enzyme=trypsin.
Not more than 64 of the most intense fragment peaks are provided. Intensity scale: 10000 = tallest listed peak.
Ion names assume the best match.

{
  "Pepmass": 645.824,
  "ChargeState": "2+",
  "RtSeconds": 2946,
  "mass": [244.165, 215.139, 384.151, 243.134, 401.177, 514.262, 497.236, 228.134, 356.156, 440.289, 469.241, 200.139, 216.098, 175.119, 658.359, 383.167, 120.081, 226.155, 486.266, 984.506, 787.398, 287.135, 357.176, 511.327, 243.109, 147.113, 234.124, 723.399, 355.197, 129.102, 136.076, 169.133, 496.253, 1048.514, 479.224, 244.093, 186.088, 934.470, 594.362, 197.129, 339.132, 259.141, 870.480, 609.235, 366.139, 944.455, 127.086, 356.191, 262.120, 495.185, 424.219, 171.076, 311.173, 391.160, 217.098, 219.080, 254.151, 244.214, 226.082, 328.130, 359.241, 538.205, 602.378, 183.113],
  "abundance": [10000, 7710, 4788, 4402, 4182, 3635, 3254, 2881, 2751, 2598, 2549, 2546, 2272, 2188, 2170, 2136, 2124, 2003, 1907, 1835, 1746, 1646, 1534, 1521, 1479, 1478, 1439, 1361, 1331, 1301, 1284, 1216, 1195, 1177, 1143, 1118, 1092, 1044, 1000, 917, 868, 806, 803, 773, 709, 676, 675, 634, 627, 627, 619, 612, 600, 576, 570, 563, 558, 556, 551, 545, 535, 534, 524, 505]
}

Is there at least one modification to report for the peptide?
Yes, the following: oxidation on M6.

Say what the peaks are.
- 120.081: imm F
- 129.102: y1-H2O+
- 147.113: y1+
- 215.139: a2+
- 226.155: y2-H2O+
- 243.134: b2+
- 244.165: y2+
- 357.176: b3+
- 391.160: int ENF
- 440.289: y4+
- 511.327: y5+
- 594.362: y6-CH4SO+
- 658.359: y6+
- 723.399: y7-CH4SO+
- 787.398: y7+
- 934.470: y8+
- 1048.514: y9+

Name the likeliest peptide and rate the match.
IENFEM[+15.9949]APVPK
How sure: firm, 99%
Lower-ranked matches: -

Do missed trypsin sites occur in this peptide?
None present.

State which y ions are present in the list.
y1, y2, y4, y5, y6, y7, y8 and y9.